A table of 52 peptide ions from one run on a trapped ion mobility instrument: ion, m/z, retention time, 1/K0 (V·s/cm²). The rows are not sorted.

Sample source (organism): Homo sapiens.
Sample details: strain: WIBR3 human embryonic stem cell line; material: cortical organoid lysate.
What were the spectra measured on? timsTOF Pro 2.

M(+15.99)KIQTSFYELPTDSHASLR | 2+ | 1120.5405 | 66.0 min | 1.201
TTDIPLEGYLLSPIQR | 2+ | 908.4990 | 77.2 min | 1.060
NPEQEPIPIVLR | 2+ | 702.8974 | 54.8 min | 0.928
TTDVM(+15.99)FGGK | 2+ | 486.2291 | 15.2 min | 0.787
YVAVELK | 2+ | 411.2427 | 26.7 min | 0.763
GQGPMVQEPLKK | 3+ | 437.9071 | 18.1 min | 0.726
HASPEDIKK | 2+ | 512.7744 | 3.5 min | 0.813
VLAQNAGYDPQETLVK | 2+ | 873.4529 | 43.0 min | 1.042
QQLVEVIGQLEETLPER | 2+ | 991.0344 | 79.1 min | 1.111
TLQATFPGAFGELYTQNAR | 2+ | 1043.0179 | 67.9 min | 1.138
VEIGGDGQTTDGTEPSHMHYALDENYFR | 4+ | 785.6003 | 53.0 min | 0.938
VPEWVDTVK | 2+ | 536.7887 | 41.0 min | 0.830
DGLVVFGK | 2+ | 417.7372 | 45.7 min | 0.731
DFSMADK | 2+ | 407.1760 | 19.3 min | 0.701
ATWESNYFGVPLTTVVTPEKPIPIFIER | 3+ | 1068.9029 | 95.1 min | 1.039
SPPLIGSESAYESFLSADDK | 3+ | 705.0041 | 67.3 min | 0.925
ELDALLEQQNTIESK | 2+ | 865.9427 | 52.3 min | 1.048
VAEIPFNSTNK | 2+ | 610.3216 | 32.7 min | 0.874
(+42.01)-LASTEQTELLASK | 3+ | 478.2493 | 48.5 min | 0.714
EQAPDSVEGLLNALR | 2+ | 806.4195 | 74.0 min | 0.997
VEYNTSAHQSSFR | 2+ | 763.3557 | 13.8 min | 0.982
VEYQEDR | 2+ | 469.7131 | 6.5 min | 0.781
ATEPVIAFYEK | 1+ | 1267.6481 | 48.8 min | 1.529
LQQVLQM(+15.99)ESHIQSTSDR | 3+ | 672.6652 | 27.3 min | 0.846
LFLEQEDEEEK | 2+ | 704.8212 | 36.3 min | 0.959
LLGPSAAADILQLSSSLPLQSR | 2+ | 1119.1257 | 92.6 min | 1.209
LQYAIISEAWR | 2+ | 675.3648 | 60.5 min | 0.934
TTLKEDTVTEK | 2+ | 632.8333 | 9.6 min | 0.906
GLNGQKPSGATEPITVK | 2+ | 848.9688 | 23.1 min | 1.051
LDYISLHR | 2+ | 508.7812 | 31.7 min | 0.828
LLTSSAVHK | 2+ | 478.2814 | 9.4 min | 0.806
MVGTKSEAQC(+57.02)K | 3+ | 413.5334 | 16.2 min | 0.701
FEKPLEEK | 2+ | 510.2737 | 11.1 min | 0.861
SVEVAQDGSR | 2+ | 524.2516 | 7.8 min | 0.815
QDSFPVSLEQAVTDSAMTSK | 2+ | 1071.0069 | 70.0 min | 1.159
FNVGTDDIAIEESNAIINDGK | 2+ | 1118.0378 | 66.6 min | 1.190
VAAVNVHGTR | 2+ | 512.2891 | 7.4 min | 0.827
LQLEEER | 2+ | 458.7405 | 17.2 min | 0.789
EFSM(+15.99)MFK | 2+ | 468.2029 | 35.2 min | 0.769
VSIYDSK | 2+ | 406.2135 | 14.1 min | 0.724
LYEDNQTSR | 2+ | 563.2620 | 8.0 min | 0.854
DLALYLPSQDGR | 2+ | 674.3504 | 56.7 min | 0.924
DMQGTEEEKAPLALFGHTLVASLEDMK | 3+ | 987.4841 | 94.3 min | 1.026
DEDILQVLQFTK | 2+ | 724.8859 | 80.4 min | 0.950
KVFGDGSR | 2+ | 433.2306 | 3.9 min | 0.768
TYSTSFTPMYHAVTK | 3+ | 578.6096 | 40.5 min | 0.803
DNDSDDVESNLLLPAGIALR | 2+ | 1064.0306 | 80.4 min | 1.152
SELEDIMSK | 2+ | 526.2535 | 40.0 min | 0.819
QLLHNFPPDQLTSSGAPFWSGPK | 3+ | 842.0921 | 72.7 min | 0.916
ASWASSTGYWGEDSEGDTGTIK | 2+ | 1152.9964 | 52.5 min | 1.208
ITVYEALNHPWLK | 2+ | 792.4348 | 61.6 min | 1.030
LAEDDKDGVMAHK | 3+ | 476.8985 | 9.6 min | 0.743